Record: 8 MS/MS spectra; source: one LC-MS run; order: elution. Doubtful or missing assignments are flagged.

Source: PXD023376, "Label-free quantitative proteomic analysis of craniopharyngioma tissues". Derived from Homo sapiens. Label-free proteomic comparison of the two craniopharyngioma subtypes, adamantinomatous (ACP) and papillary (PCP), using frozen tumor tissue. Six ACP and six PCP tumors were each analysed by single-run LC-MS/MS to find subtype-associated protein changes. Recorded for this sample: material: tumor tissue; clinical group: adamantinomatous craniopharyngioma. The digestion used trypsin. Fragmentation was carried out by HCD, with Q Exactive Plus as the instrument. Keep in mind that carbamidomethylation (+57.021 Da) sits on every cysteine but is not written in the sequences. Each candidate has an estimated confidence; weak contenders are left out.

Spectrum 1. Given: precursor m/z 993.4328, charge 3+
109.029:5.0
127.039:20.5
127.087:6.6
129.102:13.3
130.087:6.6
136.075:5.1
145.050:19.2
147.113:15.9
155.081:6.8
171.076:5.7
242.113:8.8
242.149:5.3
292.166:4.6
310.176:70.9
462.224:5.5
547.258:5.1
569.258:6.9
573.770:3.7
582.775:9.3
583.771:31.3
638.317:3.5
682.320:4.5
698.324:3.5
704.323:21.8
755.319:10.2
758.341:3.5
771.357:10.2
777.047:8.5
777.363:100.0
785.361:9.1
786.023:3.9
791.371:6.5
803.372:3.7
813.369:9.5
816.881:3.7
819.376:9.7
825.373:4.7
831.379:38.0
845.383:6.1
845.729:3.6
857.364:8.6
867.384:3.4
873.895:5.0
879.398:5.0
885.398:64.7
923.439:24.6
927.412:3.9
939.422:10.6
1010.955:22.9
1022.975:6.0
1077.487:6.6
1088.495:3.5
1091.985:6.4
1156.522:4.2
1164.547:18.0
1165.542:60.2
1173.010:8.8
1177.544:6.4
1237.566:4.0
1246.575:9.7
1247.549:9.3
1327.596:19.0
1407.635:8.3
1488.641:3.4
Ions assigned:
y1	147.11
y11	1237.57
b8	923.44
y1-H2O	129.10
y1-NH3	130.09
y17-H2O^2+	867.38
b18-NH3^2+	939.42
Best match: EFDFLVTAEDGEGAGEARSSGDGTEWDK with an M+3 precursor 0.30; MDFDQDYEEFCKQTNDLHNELRK with an M+3 precursor 0.05; another sequence or form 0.65
More than one peptide fits the precursor and some of the fragments.

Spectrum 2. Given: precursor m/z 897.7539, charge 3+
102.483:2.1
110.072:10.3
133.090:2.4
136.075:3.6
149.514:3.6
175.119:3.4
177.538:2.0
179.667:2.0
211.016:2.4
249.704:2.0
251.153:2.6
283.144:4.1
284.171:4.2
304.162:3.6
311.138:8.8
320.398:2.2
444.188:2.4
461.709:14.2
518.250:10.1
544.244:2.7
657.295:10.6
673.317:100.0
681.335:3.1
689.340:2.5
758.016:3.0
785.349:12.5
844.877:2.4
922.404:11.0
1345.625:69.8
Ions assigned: nothing assigned
Best match: unassigned

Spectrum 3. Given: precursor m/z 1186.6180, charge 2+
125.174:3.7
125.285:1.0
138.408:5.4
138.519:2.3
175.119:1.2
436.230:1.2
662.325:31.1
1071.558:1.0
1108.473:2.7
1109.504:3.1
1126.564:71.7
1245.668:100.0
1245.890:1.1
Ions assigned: nothing assigned
Best match: unknown

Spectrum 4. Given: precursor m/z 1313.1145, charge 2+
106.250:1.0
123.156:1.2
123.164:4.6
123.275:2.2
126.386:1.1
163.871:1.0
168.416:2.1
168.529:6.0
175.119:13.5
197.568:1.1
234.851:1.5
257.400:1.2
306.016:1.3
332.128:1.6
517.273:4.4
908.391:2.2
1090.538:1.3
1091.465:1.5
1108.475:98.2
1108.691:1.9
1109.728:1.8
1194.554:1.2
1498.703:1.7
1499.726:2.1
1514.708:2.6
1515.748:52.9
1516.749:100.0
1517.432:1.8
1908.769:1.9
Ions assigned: nothing assigned
Best match: unassigned

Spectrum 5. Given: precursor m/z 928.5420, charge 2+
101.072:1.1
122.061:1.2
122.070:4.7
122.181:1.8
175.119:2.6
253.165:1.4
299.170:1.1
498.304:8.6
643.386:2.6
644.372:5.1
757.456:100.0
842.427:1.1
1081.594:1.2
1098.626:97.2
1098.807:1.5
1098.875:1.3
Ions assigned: nothing assigned
Best match: not identified

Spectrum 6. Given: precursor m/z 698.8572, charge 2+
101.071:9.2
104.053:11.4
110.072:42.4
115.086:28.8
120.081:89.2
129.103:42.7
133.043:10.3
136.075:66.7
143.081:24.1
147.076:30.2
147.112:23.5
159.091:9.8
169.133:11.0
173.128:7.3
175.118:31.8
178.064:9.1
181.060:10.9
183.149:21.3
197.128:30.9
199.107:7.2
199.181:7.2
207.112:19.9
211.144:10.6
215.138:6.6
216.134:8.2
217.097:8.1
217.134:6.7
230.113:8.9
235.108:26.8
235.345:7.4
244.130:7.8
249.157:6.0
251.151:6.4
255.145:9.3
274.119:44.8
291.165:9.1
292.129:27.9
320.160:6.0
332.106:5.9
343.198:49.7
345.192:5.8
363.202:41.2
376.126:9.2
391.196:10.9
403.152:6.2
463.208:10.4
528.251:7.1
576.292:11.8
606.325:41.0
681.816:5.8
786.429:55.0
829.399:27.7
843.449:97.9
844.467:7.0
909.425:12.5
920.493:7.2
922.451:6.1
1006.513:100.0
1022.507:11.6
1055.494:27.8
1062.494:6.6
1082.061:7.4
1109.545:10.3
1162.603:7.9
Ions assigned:
y1	175.12
y3	463.21
y4	576.29
y6	786.43
y7	843.45
y8	1006.51
y10	1162.60
b2	235.11
b3	292.13
b4	391.20
b2-H2O	217.10
b3-H2O	274.12
a2	207.11
a4	363.20
internal-PI-CO	183.15
internal-PI	211.14
internal-SGV	244.13
internal-GVY	320.16
immonium Q	101.07
immonium F	120.08
immonium C(cam)	133.04
immonium Y	136.08
Best match: FSGVYGPIICQR 0.99
Backbone bonds with an ion: 8 of 11
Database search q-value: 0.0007
Source protein: DENN domain-containing protein 5A (DENND5A, Q6IQ26)
Location: 262-273
Order not shown by the fragments: F1-S2, P7-I8, C10-Q11

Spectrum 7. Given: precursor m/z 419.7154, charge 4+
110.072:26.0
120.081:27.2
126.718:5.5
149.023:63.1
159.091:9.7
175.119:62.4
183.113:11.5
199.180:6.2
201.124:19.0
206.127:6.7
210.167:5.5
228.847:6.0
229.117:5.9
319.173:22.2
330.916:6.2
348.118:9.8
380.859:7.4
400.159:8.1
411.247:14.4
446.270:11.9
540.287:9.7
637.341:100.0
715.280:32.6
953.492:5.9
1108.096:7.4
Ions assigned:
y1	175.12
y3	411.25
y3^2+	206.13
y4	540.29
y5	637.34
y5^2+	319.17
b2	229.12
a2	201.12
internal-DFH	400.16
immonium H	110.07
immonium F	120.08
immonium W	159.09
Best match: LDFHWEPLPEHVR with an M+1 precursor 0.90
Backbone bonds with an ion: 5 of 12
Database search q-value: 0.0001
Source protein: Polypeptide N-acetylgalactosaminyltransferase 15 (GALNT15, Q8N3T1)
Location: 337-349
Order not shown by the fragments: L1-D2, F3-L8, H11-V12

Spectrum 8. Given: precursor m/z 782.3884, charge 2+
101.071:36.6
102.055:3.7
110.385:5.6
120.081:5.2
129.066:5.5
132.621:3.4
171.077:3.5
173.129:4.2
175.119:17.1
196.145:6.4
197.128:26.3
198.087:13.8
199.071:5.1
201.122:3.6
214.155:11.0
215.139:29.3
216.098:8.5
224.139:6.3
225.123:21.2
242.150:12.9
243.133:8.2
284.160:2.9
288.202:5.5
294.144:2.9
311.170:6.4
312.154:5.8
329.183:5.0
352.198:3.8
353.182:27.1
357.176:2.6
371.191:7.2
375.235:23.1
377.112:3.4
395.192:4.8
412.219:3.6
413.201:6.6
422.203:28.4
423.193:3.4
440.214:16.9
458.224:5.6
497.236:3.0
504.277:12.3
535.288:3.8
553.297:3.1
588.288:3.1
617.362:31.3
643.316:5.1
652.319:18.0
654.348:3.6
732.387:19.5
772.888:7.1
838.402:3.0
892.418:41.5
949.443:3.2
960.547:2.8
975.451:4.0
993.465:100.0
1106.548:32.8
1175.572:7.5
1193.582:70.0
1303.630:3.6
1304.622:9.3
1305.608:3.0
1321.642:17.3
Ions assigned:
y1	175.12
y2	288.20
y3	375.24
y4	504.28
y5	617.36
y6	732.39
y7	892.42
y8	993.47
y8^2+	497.24
y9	1106.55
y10	1193.58
y11	1321.64
b2	243.13
b3	371.19
b4	458.22
y8-H2O	975.45
y10-H2O	1175.57
y10-H2O^2+	588.29
y11-H2O	1303.63
y11-NH3	1304.62
y11-H2O^2+	652.32
b2-H2O	225.12
b3-H2O	353.18
b4-H2O	440.21
b5-H2O	553.30
b6-H2O	654.35
a1	102.06
a2	215.14
internal-SL-CO	173.13
internal-QS-H2O	198.09
internal-SL	201.12
internal-LQ-CO	214.16
internal-QS	216.10
internal-LQ	242.15
internal-LQS-H2O	311.17
internal-LQS	329.18
internal-TCD	377.11
immonium Q	101.07
Best match: Q[Deamidated]LQSLTCDLESLR 0.98
Backbone bonds with an ion: 11 of 12
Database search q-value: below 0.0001
Source protein: Glial fibrillary acidic protein (GFAP, P14136)
Location: 288-300
Order not shown by the fragments: Q1-L2